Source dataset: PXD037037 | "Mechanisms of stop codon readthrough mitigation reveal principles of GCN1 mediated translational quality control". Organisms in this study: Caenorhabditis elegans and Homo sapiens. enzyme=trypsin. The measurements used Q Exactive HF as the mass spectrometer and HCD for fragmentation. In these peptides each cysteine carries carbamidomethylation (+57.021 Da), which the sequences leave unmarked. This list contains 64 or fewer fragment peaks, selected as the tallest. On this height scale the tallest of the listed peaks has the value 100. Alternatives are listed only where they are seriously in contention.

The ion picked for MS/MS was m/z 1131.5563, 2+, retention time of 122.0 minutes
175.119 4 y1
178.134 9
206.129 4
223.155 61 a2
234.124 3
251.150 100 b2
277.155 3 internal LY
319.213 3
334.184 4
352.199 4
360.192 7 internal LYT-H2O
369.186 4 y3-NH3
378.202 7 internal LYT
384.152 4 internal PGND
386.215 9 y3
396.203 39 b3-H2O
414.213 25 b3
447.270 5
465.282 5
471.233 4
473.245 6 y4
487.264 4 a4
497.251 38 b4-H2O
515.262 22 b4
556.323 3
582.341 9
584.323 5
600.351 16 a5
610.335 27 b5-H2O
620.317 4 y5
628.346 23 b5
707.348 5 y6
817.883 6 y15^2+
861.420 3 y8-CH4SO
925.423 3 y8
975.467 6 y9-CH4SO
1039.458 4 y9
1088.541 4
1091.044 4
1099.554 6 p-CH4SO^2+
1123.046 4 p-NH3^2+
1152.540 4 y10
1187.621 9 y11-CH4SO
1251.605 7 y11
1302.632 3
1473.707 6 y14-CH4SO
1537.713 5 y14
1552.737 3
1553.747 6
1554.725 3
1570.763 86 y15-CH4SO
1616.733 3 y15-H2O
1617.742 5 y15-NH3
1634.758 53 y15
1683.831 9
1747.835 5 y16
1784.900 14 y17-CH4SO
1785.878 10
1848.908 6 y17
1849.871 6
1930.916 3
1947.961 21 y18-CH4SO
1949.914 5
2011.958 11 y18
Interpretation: HLYTLPGNDVINAM[+15.9949]SFSPNR [high]
Mods: oxidation on M14
Formula: C99H152N28O31S
Matched intensity: 86%
Bond coverage: 14 of 19
From protein: Small ribosomal subunit protein RACK1 (rack-1, Q21215)
Organism: Caenorhabditis elegans
Stretches of unproven order: H1-L2, G7-D9, A13-M14, P18-N19